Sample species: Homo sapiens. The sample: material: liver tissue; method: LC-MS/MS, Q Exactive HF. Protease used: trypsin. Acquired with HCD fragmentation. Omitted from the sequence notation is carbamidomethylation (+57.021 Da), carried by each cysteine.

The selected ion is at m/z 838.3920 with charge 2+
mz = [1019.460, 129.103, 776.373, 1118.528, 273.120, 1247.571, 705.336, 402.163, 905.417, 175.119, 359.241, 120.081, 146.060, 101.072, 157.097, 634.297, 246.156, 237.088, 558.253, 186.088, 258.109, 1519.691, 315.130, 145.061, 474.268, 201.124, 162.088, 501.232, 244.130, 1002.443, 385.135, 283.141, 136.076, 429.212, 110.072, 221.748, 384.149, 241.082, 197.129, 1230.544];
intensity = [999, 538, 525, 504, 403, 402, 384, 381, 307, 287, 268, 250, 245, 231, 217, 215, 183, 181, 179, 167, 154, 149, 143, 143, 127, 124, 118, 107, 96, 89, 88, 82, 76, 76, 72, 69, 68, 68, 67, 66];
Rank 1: (+43.01)-ISGQEVNEAACDIAR
Reliability: near certain, 99%
Other possibilities: n/a
Mods: carbamylation on the N-terminus
Precursor mass error: +3.8 ppm
Intensity explained: 83%
Source protein: Betaine--homocysteine S-methyltransferase 1 (BHMT, Q93088)
Species: Homo sapiens
Measured neutral mass: 1674.769 Da
Residues the ladder does not order: G3-Q4
Matched peaks:
175.119 → y1+ +R
246.156 → y2+ +A
359.241 → y3+ +I
474.268 → y4+ +D
634.297 → y5+ +C
705.336 → y6+ +A
776.373 → y7+ +A
905.417 → y8+ +E
1019.460 → y9+ +N
1118.528 → y10+ +V
1247.571 → y11+ +E
1519.691 → y14+ +SGQ
157.097 → b1+ +(+43.01)-I
244.130 → b2+ +S
429.212 → b4+ +GQ
558.253 → b5+ +E
501.232 → y9-H2O++
1230.544 → y11-NH3+
283.141 → b3-H2O+
129.103 → a1+
145.061 → internal SG
186.088 → internal GQ
258.109 → internal QE
273.120 → internal SGQ
315.130 → internal GQE
402.163 → internal SGQE
101.072 → immonium Q